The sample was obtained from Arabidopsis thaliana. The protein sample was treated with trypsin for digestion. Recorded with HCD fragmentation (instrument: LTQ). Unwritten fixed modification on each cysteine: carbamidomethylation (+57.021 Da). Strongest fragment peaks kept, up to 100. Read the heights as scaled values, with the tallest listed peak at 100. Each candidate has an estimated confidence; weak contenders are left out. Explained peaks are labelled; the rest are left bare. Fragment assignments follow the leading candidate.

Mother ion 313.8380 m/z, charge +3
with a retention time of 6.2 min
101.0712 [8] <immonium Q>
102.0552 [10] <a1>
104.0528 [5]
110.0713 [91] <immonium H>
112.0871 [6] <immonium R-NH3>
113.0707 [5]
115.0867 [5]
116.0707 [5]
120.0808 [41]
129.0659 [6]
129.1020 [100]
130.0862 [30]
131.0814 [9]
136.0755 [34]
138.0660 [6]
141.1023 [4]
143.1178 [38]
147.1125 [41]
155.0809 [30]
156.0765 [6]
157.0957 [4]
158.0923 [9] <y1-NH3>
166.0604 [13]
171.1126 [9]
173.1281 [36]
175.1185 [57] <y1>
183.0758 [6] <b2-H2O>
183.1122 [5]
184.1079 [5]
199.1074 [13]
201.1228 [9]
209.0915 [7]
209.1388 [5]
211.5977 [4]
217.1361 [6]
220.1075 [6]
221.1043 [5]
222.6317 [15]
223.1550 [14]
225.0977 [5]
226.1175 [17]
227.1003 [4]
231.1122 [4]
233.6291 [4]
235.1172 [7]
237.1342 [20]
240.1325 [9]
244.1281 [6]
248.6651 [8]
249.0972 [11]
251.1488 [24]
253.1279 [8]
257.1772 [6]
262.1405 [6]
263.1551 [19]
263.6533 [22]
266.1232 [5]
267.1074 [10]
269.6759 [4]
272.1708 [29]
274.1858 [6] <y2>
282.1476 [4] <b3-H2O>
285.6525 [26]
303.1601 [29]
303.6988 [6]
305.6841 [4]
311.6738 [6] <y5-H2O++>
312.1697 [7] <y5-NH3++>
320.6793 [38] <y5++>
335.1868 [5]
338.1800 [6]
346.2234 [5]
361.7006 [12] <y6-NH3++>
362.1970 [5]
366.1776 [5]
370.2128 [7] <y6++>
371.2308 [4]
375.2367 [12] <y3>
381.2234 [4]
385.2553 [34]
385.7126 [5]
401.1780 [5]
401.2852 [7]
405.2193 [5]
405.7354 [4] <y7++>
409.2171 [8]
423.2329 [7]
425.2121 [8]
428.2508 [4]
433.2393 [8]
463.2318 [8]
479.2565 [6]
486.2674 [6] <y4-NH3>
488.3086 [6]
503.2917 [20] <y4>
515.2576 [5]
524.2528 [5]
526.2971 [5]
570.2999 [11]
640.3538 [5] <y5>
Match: EAVHQTVR (99%)
PTMs: none
Intensity explained: 24%
Bonds covered: 7 of 7
Measured neutral mass: 938.492 Da
Residues whose order the peaks leave open: none